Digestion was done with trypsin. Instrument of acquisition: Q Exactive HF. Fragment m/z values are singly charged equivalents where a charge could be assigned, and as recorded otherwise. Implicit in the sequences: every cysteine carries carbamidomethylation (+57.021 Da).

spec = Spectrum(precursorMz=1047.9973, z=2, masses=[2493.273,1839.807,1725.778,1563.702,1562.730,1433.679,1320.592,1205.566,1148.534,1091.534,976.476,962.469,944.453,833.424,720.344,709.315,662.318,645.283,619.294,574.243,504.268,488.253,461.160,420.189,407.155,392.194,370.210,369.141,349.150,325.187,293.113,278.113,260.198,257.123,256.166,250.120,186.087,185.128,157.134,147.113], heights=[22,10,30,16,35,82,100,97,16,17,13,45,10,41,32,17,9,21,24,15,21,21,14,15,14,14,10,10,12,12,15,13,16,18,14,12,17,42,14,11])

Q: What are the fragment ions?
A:
147.113  y1
260.198  y2
504.268  y4
619.294  y5
720.344  y6
833.424  y7
962.469  y8
1148.534  y9
1205.566  y10
1320.592  y11
1433.679  y12
1562.730  y13
1725.778  y14
1839.807  y15
185.128  b2
256.166  b3
370.210  b4
662.318  b6
944.453  y8-H2O
645.283  b6-NH3
157.134  a2
186.087  int(AN)
250.120  int(NY-CO)
257.123  int(AAN)
278.113  int(NY)
293.113  int(YE)
349.150  int(ANY)
407.155  int(NYE)
420.189  int(AANY)

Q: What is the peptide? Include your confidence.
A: IAANYELDGWELTDDEIK [very strong]

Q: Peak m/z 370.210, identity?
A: The ion b4 gives the peak at m/z 370.210; it corresponds to the first 4 residues (IAAN), charge 1+.

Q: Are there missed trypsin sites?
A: No.

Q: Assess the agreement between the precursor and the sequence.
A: Since the calculated m/z is 1047.9969, the error works out to +0.3 ppm.

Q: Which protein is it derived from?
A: Uncharacterized protein (VDGE_07799, A0A366PG03), residues 254 to 271; the same sequence is also encoded elsewhere (other genes: 1).